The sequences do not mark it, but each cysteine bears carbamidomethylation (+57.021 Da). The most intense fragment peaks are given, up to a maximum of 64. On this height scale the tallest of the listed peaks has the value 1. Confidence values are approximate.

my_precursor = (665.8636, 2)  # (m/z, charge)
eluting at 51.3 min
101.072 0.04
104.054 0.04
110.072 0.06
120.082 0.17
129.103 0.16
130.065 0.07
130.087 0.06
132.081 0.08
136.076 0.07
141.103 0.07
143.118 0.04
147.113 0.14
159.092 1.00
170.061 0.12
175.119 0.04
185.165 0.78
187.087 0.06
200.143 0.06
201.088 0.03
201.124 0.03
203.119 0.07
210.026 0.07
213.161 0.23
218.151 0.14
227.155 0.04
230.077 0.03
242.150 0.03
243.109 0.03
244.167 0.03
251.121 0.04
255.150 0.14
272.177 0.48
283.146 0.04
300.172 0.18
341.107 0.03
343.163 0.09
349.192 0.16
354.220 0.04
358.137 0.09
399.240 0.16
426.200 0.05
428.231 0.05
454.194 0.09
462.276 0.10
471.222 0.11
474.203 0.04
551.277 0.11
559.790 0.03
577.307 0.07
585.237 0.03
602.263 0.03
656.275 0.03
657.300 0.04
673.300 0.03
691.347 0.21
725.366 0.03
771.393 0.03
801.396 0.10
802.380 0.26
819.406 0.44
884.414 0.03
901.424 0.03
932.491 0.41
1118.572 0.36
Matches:
1) VIWIQNDLMAK (prob. 99%)
Molecular formula: C61H99N15O16S; Precursor error: +0.9 ppm; Explained intensity: 78%; Bond coverage: 9 of 10; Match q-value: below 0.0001; Neutral mass: 1329.713 Da; Order taken from the database: V1-I2
Peak labels:
101.072 0.04 "imm Q"
104.054 0.04 "imm M"
110.072 0.06 "?"
120.082 0.17 "?"
129.103 0.16 "y1-H2O"
130.065 0.07 "?"
130.087 0.06 "y1-NH3"
132.081 0.08 "?"
136.076 0.07 "?"
141.103 0.07 "?"
143.118 0.04 "?"
147.113 0.14 "y1"
159.092 1.00 "imm W"
170.061 0.12 "?"
175.119 0.04 "?"
185.165 0.78 "a2"
187.087 0.06 "?"
200.143 0.06 "?"
201.088 0.03 "?"
201.124 0.03 "y2-NH3"
203.119 0.07 "?"
210.026 0.07 "?"
213.161 0.23 "b2"
218.151 0.14 "y2"
227.155 0.04 "?"
230.077 0.03 "internal ND"
242.150 0.03 "internal IQ"
243.109 0.03 "internal QN"
244.167 0.03 "?"
251.121 0.04 "?"
255.150 0.14 "?"
272.177 0.48 "internal IW-CO"
283.146 0.04 "?"
300.172 0.18 "internal IW"
341.107 0.03 "?"
343.163 0.09 "internal NDL"
349.192 0.16 "y3"
354.220 0.04 "?"
358.137 0.09 "internal QND"
399.240 0.16 "b3"
426.200 0.05 "?"
428.231 0.05 "internal WIQ"
454.194 0.09 "?"
462.276 0.10 "y4"
471.222 0.11 "internal IQND"
474.203 0.04 "internal NDLM"
551.277 0.11 "y9-NH3²⁺"
559.790 0.03 "y9²⁺"
577.307 0.07 "y5"
585.237 0.03 "?"
602.263 0.03 "?"
656.275 0.03 "?"
657.300 0.04 "?"
673.300 0.03 "?"
691.347 0.21 "y6"
725.366 0.03 "?"
771.393 0.03 "?"
801.396 0.10 "y7-H2O"
802.380 0.26 "y7-NH3"
819.406 0.44 "y7"
884.414 0.03 "?"
901.424 0.03 "?"
932.491 0.41 "y8"
1118.572 0.36 "y9"

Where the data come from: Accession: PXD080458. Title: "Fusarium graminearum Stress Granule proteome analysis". The biological source of the sample is Fusarium graminearum. Conditions of this sample: extract: stress granule-enriched fraction. Proteolytic enzyme: trypsin. MS instrument: Q Exactive.